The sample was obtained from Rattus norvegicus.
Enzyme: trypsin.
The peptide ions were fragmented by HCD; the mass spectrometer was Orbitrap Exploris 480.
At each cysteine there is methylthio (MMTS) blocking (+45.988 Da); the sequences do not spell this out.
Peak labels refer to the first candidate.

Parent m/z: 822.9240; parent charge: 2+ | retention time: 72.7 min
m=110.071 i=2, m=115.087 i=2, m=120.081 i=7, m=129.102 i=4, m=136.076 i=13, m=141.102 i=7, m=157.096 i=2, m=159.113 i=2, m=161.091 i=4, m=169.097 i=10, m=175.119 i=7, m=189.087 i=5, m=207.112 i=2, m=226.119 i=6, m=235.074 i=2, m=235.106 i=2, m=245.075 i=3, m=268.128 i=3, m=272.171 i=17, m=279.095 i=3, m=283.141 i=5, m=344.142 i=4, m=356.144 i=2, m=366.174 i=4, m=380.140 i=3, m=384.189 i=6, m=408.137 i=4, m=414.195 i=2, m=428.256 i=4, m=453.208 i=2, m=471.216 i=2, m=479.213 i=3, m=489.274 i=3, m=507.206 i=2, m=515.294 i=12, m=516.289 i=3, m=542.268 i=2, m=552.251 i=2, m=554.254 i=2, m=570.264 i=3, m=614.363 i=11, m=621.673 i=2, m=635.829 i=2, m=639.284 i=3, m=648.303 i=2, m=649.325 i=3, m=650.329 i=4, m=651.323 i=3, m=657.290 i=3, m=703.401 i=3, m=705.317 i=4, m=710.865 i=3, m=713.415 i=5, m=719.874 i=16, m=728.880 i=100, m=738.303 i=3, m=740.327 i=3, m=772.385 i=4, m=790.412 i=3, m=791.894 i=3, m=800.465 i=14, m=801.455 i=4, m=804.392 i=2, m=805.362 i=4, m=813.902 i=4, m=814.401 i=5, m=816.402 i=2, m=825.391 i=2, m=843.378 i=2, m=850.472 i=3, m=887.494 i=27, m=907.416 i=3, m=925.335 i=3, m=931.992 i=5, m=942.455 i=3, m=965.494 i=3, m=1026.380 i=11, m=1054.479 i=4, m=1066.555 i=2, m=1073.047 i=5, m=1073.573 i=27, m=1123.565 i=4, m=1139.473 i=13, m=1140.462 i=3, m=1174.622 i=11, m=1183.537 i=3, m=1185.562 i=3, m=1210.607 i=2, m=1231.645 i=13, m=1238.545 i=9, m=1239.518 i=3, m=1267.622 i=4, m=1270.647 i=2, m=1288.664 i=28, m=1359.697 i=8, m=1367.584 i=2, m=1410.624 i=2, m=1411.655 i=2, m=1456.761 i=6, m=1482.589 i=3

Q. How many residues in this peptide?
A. The peptide has 17 residues.

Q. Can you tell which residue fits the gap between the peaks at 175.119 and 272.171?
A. Taking the difference yields 97.052, in agreement with proline (P), residue mass 97.053.

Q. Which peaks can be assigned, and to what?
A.
* 175.119 = y1
* 272.171 = y2
* 428.256 = y4
* 515.294 = y5
* 614.363 = y6
* 800.465 = y8
* 887.494 = y9
* 1073.573 = y10
* 1174.622 = y11
* 1231.645 = y12
* 1288.664 = y13
* 1359.697 = y14
* 1456.761 = y15
* 728.880 = y15^2
* 189.087 = b2
* 414.195 = b5
* 471.216 = b6
* 1270.647 = y13-H2O
* 635.829 = y13-H2O^2
* 719.874 = y15-H2O^2
* 268.128 = b3-H2O
* 453.208 = b6-H2O
* 554.254 = b7-H2O
* 740.327 = b8-H2O
* 161.091 = a2
* 814.401 = parent-NH3^2
* 129.102 = internal-GV-CO
* 141.102 = internal-PA-CO
* 157.096 = internal-GV
* 169.097 = internal-PA
* 226.119 = internal-PAG
* 283.141 = internal-PAGG
* 384.189 = internal-PAGGT
* 570.264 = internal-PAGGTW

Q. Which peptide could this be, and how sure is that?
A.
#1 TSPAGGTWSSVVSGVPR - very high